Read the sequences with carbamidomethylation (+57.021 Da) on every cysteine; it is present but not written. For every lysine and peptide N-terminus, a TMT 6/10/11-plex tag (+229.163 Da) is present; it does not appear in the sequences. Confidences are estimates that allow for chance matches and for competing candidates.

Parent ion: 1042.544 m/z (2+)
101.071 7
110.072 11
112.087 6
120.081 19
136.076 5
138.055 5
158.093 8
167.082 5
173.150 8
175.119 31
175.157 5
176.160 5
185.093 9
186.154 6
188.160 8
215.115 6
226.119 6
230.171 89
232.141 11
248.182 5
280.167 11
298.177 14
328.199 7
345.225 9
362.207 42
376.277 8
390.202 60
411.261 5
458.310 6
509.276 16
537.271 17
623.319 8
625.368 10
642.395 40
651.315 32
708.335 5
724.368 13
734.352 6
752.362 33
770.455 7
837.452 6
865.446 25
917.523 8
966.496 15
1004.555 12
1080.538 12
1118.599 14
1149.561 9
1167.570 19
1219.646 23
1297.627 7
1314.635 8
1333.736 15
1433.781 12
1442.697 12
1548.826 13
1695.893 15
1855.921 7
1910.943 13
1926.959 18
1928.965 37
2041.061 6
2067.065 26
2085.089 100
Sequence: CFNTLTNSFQPSLLGR [99%]
Modified residues: only the fixed ones
Calculated mass: 2083.0723 Da
Backbone bonds with an ion: 14 of 15
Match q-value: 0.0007
Organism: Homo sapiens
Fragment assignments: 230.171 [tag ion], 390.202 [b1], 362.207 [a1], 642.395 [y6], 752.362 [b4], 651.315 [b3], 175.119 [y1], 865.446 [b5], 1219.646 [y11], 120.081 [immonium F], 1167.570 [b8], 537.271 [b2], 509.276 [a2], 966.496 [b6], 1118.599 [y10], 298.177 [internal-PSL], 724.368 [a4], 1442.697 [b10], 1080.538 [b7], 1004.555 [y9], 1433.781 [y13], 232.141 [y2], 280.167 [internal-PSL-H2O], 625.368 [y6-NH3], 185.093 [internal-PS], 1149.561 [b8-H2O], 345.225 [y3], 623.319 [a3], 917.523 [y8], 1314.635 [b9], 158.093 [y1-NH3], 328.199 [y3-NH3], 770.455 [y7], 101.071 [immonium Q], 837.452 [a5], 112.087 [immonium R-NH3], 215.115 [y2-NH3], 458.310 [y4], 734.352 [b4-H2O], 226.119 [internal-QP], 411.261 [internal-PSLL], 167.082 [internal-PS-H2O]

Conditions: The sample is from Homo sapiens. Conditions of this sample: strain: iPSC line with NKX2-1 GFP and SFTPC tdTomato reporters; material: iPSC-derived alveolar epithelial type 2 cells; genotype: doxycycline-inducible KRAS G12D in AAVS1; extract: whole proteome; tmt mix: doxycycline vs vehicle. The enzyme used for digestion was trypsin. The measurements were made on Q Exactive HF-X. Processing: isotope clusters collapsed and converted to charge 1; other peaks left as measured.